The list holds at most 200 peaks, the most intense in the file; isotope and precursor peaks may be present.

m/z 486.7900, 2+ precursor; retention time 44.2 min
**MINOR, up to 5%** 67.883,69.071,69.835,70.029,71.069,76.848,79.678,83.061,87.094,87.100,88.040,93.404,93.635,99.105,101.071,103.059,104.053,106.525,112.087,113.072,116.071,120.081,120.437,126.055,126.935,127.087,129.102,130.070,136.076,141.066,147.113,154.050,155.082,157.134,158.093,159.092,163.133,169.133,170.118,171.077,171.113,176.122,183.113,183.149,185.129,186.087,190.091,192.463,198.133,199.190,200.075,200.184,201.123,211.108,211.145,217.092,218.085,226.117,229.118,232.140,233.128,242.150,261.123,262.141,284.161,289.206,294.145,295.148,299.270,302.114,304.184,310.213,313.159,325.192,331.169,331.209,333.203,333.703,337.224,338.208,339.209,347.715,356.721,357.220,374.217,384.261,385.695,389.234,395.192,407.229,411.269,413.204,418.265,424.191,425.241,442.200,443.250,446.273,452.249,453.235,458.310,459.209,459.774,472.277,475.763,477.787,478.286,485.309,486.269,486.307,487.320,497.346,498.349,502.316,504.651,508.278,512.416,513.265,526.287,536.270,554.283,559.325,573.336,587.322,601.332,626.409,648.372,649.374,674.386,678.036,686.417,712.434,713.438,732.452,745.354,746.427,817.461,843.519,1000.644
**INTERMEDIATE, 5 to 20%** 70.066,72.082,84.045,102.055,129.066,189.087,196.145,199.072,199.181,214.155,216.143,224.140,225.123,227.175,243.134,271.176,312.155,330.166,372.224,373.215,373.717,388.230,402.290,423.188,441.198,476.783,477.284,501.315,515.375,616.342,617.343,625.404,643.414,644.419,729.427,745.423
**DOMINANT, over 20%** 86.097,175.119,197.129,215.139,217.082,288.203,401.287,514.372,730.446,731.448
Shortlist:
#1 EISEILLR (0.99)
PTMs: none; Chemical formula: C43H77N11O14; Theoretical neutral mass: 971.5651 Da; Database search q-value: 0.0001; Neutral mass: 971.565 Da
Fragment annotation:
84.045,imm. E-18
86.097,imm. L/I
87.100,imm. L/I M+1
102.055,a1
103.059,a1 M+1
112.087,imm. R-17
158.093,y1-17
175.119,y1
176.122,y1 M+1
183.113,int(IS-18)
189.087,int(SE-28)
190.091,int(SE-28) M+1
199.072,int(SE-18)
199.181,int(IL-28)
200.075,int(SE-18) M+1
200.184,int(IL-28) M+1
201.123,int(IS)
215.139,a2
216.143,a2 M+1
217.082,int(SE)
218.085,int(SE) M+1
225.123,b2-18
227.175,int(IL)
243.134,b2
271.176,y2-17
288.203,y2
289.206,y2 M+1
312.155,b3-18
313.159,b3-18 M+1
330.166,b3
331.169,b3 M+1
356.721,y6-18(2+)
357.220,y6-18(2+) M+1
384.261,y3-17
401.287,y3
402.290,y3 M+1
441.198,b4-18
442.200,b4-18 M+1
443.250,int(ISEI)
459.209,b4
497.346,y4-17
514.372,y4
515.375,y4 M+1
554.283,b5-18
625.404,y5-18
626.409,y5-18 M+1
643.414,y5
644.419,y5 M+1
712.434,y6-18
713.438,y6-18 M+1
730.446,y6
731.448,y6 M+1
732.452,y6 M+2

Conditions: The origin of the sample is Synechocystis sp. PCC 6803 substr. GT-I. Sample conditions: strain: PCC 6803 substrain GT-I; material: cells; medium: BG-11; setting: turbidostat photobioreactor, artificial day-night light regime, 7% CO2. Enzyme used for proteolysis: trypsin. The instrument in this experiment was Q Exactive HF; ions were fragmented by HCD.